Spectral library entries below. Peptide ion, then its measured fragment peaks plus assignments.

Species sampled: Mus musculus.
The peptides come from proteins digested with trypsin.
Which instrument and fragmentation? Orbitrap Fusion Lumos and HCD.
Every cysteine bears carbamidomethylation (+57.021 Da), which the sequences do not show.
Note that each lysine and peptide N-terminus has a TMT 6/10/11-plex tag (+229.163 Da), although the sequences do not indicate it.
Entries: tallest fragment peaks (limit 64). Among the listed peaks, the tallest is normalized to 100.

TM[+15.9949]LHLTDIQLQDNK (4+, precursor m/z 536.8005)
157.13 6
185.09 5
214.05 12
230.17 66 cleaved tag
242.15 5 IQ internal
248.18 52
249.09 21
251.15 8 LH internal
313.24 9
330.27 6
348.70 7
353.19 8
358.20 6 y4-H2O++
362.17 6
376.28 59 y1
396.56 6
405.24 12
413.75 6
461.78 6
469.27 12
471.24 6
473.29 14 y2-NH3
473.33 9
478.76 6
488.28 5
490.32 68 y2
497.28 35
499.23 11
504.32 6
520.28 10 b7-H2O++
525.81 13
529.28 88 b7++
539.83 8
553.82 17
559.33 12
562.34 10
571.83 19
585.33 7
585.82 53 b8++
588.32 12 y3-NH3
594.34 30
599.33 6
603.86 9
605.35 100 y3
617.85 34
635.86 15
640.85 6 b9-H2O++
649.85 74 b9++
683.88 6
687.39 8
689.44 6
696.39 15
698.37 6
699.35 11
706.39 8 b10++
716.38 35 y4-NH3
733.40 15 y4
772.48 6
800.47 20
809.47 20
826.50 6
937.53 15
993.56 6 b7-CH4SO
1050.61 13
Confidence in the match: 99%

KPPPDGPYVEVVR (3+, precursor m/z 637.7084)
173.15 3
175.12 13 y1
176.16 4
178.20 8
201.09 3
230.17 54 cleaved tag
247.20 5
257.16 3 y2-NH3
280.22 42
294.22 23 b1++
310.14 5 PPD internal
320.75 7
328.75 5
342.74 14 b2++
373.26 8 y3
376.28 9
377.27 9
407.19 10 PPPD internal
425.80 3
429.30 6
430.30 7
432.31 7
433.31 8
447.31 3
455.32 3
497.31 36 b5++
502.30 5 y4
518.35 4
525.82 17 b6++
559.43 17 a1
565.80 7 y10++
574.35 4 b7++
587.43 41 b1
601.37 7 y5
614.32 38 y11++
629.33 4
641.88 8
655.88 20 b8++
662.85 10 y12++
705.41 8 b9++
764.43 6 y6
769.93 14 b10++
861.48 10 y7
877.50 5
879.00 5
898.45 3
899.42 8
901.48 3 y8-NH3
917.43 3
918.50 100 y8
952.44 5
1033.53 17 y9
1045.52 4
1050.63 3 b6
1116.56 7
1117.56 14
1117.68 5
1120.57 11
1130.58 40 y10
1210.61 3 y11-NH3
1227.64 21 y11
1306.68 3 y12-H2O
1307.67 3 y12-NH3
1324.69 55 y12
Confidence in the match: 99%

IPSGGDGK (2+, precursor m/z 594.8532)
157.10 1
158.09 2
173.15 4
175.12 5
176.16 2
178.20 6
185.09 2
185.16 35
186.15 2
188.16 1
213.16 21
215.10 1
229.17 1
229.19 1
230.17 69 cleaved tag
244.09 3
245.12 2
262.15 3
315.26 38 a1
343.16 1
343.25 39 b1
371.16 1
372.70 2
376.28 6 y1
414.16 2 PSGGD internal
423.73 4 y7++
432.26 6
433.30 31 y2
533.30 9
548.33 2 y3
605.35 3 y4
617.29 2
634.35 16
659.35 2
660.35 2
662.37 10 y5
688.33 2
691.34 3
692.33 5
718.38 1
731.39 1 y6-H2O
744.40 4
745.38 7
749.40 14 y6
756.41 7 b6
762.41 26
810.43 1
828.44 6 y7-H2O
831.44 2
845.45 1
846.45 100 y7
859.43 4
860.41 3
877.44 46
932.48 2
958.50 3
959.54 5
976.51 41
1003.49 2
1030.57 5
1031.57 5
1033.58 9
1034.58 11
1089.59 5
Confidence in the match: 99%

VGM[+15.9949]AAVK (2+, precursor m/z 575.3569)
178.20 3
230.17 16 cleaved tag
273.21 1
301.24 13 a1
329.24 5 b1
376.28 8 y1
386.26 3 b2
469.30 2 b3-CH4SO
475.34 4 y2
529.85 3
540.33 2 b4-CH4SO
543.36 100 precursor-CH4SO++
546.38 4 y3
567.85 3
583.38 1
611.37 4 b5-CH4SO
615.40 2
617.42 5 y4
619.40 1
656.43 2
675.37 1 b5
700.46 2 y5-CH4SO
710.44 3 b6-CH4SO
728.45 2
757.48 12 y6-CH4SO
821.47 1 y6
856.54 4
920.55 1
927.58 6
928.58 14
931.59 13
991.59 1
992.59 4
994.60 1
995.60 4
Confidence in the match: 99%